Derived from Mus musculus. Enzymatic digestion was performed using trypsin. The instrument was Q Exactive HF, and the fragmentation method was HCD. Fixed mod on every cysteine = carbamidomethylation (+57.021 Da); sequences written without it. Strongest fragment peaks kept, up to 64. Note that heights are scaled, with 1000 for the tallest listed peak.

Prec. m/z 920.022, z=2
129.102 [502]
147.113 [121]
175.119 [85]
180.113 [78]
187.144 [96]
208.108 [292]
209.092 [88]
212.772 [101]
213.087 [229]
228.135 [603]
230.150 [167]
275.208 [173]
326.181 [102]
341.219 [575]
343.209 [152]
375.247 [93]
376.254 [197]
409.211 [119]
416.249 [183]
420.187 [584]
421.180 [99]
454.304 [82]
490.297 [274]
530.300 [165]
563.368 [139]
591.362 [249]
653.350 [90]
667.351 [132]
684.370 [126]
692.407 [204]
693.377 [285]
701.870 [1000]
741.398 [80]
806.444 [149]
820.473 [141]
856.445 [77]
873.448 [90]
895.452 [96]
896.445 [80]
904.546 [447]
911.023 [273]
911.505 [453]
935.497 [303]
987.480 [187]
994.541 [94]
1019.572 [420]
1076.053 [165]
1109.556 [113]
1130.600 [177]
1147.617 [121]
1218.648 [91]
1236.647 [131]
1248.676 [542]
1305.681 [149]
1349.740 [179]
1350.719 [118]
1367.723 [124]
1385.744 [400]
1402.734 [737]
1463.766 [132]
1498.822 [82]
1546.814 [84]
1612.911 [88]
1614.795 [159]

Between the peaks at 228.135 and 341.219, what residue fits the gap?
Spacing 113.084 -> leucine or isoleucine (L/I), residue mass 113.084.

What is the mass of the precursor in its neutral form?
1838.029 Da = 2 × (m/z − 1.00728).

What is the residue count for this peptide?
A total of 16 residues.

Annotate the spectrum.
129.102 y1-H2O, 147.113 y1, 228.135 b2, 230.150 int TK, 275.208 y2, 341.219 b3, 376.254 y3, 454.304 b4, 490.297 y4, 563.368 a5, 591.362 b5, 684.370 y12-H2O++, 692.407 b6, 693.377 y12++, 741.398 y13-NH3++, 806.444 y14++, 820.473 b7, 904.546 y8, 911.023 parent-H2O++, 911.505 parent-NH3++, 935.497 b8, 1019.572 y9, 1130.600 y10-NH3, 1147.617 y10, 1218.648 b11-H2O, 1236.647 b11, 1248.676 y11, 1349.740 b12, 1367.723 y12-H2O, 1385.744 y12, 1463.766 b13, 1498.822 y13, 1546.814 b14-H2O

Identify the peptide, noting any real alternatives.
#1 VQLLHTQN[Deamidated]TSLINTKK	high